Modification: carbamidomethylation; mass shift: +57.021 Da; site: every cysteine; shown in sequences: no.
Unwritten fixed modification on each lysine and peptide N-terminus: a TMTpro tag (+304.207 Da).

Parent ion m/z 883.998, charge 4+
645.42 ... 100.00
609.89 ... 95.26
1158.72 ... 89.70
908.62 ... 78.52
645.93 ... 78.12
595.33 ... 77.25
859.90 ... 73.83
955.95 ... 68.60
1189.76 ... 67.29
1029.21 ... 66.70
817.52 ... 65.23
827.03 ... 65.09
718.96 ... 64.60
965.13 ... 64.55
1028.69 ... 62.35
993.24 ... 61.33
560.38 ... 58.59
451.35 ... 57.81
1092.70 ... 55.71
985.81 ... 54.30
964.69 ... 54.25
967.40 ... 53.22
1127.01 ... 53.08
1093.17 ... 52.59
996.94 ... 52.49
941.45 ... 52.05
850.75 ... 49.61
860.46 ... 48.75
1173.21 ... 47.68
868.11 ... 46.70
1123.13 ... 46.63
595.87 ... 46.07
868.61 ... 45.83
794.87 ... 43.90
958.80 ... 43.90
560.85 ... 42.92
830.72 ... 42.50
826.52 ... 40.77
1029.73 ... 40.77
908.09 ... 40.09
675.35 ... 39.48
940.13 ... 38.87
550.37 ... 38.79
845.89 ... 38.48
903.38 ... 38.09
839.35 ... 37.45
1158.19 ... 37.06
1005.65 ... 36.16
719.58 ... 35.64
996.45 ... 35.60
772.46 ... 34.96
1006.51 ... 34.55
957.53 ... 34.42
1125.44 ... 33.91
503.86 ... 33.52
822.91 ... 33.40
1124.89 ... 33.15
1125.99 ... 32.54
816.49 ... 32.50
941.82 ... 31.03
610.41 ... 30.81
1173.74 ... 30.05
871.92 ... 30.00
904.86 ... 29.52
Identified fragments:
| m/z | ion |
|---|---|
| 451.35 | y1 |
| 550.37 | y2 |
| 816.49 | y4 |
| 908.09 | b11^2 |
| 941.82 | y12^2 |
| 964.69 | b12^2 |
| 1005.65 | y13^2 |
| 1028.69 | b13^2 or b21^3 |
| 1092.70 | y6 |
| 1158.19 | y16^2 |
| 1189.76 | y7 |
Candidate: KGLVLVAFSQYLQQCPFEEHVK
Confidence: confident
Could also be: -
Modified residues: only the fixed ones
Formula: C145[13C]21H261N33[15N]6O42S
Calculated mass: 3531.9734 Da
Cleavages seen: 10 of 21
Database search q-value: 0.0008
Measured neutral mass: 3531.963 Da
Peptide ends: one end was not made by the enzyme

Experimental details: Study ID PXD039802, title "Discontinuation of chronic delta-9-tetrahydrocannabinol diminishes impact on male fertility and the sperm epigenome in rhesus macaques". The sample derives from Macaca mulatta. Recorded for this sample: run type: fraction series; material: seminal fluid; mixed conditions: pre-THC, moderate THC, heavy THC and post-discontinuation samples plus pooled reference. The proteins underwent trypsin digestion. Instrument of acquisition: Orbitrap Fusion. The fragment scans are low resolution (about ±0.5 m/z).